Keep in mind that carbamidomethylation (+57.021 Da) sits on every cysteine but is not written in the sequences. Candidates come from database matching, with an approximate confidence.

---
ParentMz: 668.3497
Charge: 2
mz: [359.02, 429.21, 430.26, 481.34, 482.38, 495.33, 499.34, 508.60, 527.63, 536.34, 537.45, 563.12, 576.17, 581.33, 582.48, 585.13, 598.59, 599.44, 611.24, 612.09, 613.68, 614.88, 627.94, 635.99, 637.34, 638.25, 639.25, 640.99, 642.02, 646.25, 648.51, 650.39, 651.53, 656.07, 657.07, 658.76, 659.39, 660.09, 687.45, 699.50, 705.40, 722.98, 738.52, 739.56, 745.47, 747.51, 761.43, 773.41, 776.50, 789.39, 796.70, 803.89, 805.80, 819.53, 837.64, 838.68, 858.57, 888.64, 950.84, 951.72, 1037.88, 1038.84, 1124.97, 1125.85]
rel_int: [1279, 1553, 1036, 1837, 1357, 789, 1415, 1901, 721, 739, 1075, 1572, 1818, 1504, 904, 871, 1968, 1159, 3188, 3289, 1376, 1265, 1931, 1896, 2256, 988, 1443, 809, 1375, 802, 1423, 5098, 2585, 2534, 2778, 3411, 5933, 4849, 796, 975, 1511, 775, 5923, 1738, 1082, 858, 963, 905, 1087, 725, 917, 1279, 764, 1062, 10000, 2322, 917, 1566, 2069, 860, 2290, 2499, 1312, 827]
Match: NPSSIVTESVFR (prob. 99%)
Modifications: none; Chemical formula: C58H94N16O20; Calculated mass: 1334.6830 Da; Share of listed intensity explained: 36%; Bond coverage: 7 of 11; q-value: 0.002; From protein: Glycoside hydrolase family 19 catalytic domain-containing protein (SELMODRAFT_426710, D8SX89); Protein positions: 23-34; Neutral mass: 1334.685 Da; Cleavage: one end was not made by the enzyme; Order taken from the database: N1-P2, S9-R12
Assignments: 481.34 -> b5-H2O, 499.34 -> b5, 508.60 -> y4, 563.12 -> y10 2+, 598.59 -> b6, 659.39 -> prec-H2O 2+, 699.50 -> b7, 738.52 -> y6, 739.56 -> y6 isotope, 837.64 -> y7, 838.68 -> y7 isotope, 950.84 -> y8, 951.72 -> y8 isotope, 1037.88 -> y9, 1124.97 -> y10, 1125.85 -> y10 isotope

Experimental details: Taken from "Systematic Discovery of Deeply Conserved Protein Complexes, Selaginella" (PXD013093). Sampled organism(s): Selaginella moellendorffii. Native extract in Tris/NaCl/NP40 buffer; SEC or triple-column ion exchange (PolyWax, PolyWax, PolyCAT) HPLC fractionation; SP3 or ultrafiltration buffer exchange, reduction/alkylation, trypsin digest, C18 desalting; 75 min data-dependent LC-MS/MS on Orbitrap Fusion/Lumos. Recorded for this sample: run type: fraction series; material: green tissue; extract: native protein extract, size exclusion chromatography; fraction: SEC fraction 33. The digesting enzyme was trypsin. Run on Orbitrap Fusion Lumos. The fragment scans are low resolution (about ±0.5 m/z).